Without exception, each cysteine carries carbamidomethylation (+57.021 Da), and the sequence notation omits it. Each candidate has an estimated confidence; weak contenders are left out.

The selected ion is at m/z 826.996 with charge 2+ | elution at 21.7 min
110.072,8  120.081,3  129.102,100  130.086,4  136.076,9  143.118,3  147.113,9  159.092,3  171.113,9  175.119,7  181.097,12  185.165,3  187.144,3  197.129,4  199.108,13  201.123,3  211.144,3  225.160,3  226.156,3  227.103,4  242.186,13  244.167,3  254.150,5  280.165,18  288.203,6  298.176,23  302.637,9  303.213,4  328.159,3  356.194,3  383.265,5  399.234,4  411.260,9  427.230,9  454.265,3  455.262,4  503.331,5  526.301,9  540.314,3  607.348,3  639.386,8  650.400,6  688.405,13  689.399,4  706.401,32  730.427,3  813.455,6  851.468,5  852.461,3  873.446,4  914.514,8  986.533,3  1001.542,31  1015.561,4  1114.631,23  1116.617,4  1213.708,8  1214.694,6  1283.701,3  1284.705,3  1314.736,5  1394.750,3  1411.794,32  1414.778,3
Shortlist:
* LKPTVLSTYFSIRK 99%
Calculated monoisotopic mass: 1651.9661 Da | Cleavages seen: 11 of 13 | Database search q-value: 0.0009 | From protein: glutamate synthase (ferredoxin) (LOC100827937, I1GRK9) | Residues: 653-666 | Protein's organism: Brachypodium distachyon | Precursor neutral mass: 1651.977 Da | Residues whose order the peaks leave open: L1-K2, S11-I12
Labelled peaks: {"y1": 147.113, "y2": 303.213, "y4": 503.331, "y5": 650.400, "y6": 813.455, "y7": 914.514, "y8": 1001.542, "y9": 1114.631, "y10": 1213.708, "y10^2": 607.348, "y11": 1314.736, "y12": 1411.794, "y12^2": 706.401, "b2": 242.186, "y1-18": 129.102, "y1-17": 130.086, "y12-17": 1394.750, "b2-17": 225.160, "int PTV-18": 280.165, "int PTV": 298.176, "int PTVL": 411.260, "F immonium": 120.081, "Y immonium": 136.076}

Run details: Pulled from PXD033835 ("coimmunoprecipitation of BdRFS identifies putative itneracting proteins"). Origin (species): Brachypodium distachyon. The sample: material: leaf; health: healthy; extract: co-immunoprecipitation eluate, in-gel trypsin digest. Digestion was done with trypsin. Acquired on Q Exactive HF with HCD.